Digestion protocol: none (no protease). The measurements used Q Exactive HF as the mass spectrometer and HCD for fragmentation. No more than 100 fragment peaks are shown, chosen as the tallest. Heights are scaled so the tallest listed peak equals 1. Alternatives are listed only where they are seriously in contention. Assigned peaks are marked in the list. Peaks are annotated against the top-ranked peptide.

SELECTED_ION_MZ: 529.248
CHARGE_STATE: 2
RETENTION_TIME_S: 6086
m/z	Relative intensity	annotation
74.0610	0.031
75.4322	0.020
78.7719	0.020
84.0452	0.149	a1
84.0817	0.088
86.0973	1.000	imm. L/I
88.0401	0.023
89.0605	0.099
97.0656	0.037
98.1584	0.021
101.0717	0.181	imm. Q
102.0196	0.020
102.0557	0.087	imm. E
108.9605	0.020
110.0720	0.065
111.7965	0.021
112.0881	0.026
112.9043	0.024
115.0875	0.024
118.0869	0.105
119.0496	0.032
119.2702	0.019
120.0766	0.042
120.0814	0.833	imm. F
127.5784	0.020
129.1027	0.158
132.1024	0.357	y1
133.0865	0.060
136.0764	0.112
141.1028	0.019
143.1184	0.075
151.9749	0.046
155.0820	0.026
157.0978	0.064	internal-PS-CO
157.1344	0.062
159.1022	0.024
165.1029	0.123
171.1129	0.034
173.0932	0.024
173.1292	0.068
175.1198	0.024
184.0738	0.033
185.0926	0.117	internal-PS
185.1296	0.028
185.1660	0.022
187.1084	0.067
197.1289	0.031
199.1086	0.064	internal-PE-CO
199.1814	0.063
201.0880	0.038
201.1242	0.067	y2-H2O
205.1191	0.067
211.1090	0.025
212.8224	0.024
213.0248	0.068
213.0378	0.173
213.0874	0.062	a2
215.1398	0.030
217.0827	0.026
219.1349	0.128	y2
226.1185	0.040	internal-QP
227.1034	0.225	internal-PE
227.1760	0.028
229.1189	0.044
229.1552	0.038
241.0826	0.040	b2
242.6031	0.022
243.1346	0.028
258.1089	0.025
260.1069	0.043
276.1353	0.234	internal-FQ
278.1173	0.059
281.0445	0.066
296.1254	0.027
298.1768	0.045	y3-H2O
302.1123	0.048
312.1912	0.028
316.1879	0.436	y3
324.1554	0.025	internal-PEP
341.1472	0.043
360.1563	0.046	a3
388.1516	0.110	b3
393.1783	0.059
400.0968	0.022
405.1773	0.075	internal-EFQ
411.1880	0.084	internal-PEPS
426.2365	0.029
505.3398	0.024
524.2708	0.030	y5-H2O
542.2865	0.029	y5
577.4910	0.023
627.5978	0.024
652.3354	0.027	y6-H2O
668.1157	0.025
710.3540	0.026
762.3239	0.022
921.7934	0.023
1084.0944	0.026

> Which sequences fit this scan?
(-17.03)-QEFQPEPSL (confidence 0.99)

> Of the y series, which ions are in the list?
y1, y2, y3 and y5.